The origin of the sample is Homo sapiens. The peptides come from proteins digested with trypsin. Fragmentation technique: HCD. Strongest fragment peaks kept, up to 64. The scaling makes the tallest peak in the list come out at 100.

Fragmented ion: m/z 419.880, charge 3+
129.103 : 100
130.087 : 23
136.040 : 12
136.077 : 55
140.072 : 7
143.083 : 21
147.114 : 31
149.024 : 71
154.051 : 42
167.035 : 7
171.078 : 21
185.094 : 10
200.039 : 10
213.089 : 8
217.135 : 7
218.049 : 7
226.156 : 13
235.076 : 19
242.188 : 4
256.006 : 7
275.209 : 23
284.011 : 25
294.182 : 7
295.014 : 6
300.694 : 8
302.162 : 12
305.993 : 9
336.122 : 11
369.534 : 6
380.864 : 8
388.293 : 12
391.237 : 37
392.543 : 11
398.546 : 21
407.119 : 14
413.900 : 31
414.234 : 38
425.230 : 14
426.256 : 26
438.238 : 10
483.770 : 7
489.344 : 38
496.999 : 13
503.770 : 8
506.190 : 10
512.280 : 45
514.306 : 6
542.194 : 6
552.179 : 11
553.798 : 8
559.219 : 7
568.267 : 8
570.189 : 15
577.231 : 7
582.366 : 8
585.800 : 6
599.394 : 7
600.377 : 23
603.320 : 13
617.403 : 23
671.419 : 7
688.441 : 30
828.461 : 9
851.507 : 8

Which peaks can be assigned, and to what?
ion	m/z
y1-H2O	129.103
y1-NH3	130.087
immonium Y	136.077
y1	147.114
b2-CH4SO	171.078
b2	235.076
y2	275.209
y5-NH3^2	300.694
int. GDY	336.122
y3	388.293
prec-CH4SO^3	398.546
y7^2	426.256
y8^2	483.770
y4	489.344
y9-NH3^2	503.770
b5-CH4SO	506.190
y9^2	512.280
a5	542.194
b5-H2O	552.179
y10-CH4SO^2	553.798
b5	570.189
b6-CH4SO	577.231
y10^2	585.800
y5-H2O	599.394
y5-NH3	600.377
y5	617.403
y6-NH3	671.419
y6	688.441
y7	851.507

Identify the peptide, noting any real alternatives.
SM(ox)GDYAQTLKK (high)

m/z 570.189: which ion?
The peak at m/z 570.189 is assigned to b5, which represents the first 5 residues (SMGDY), charge 1+.

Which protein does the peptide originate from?
Transmembrane protein 209 (TMEM209, Q96SK2), residues 278 to 288.

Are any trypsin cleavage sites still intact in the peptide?
Cleavage did not occur after K10; the total is 1.

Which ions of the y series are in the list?
y1, y2, y3, y4, y5, y6, y7, y8, y9 and y10.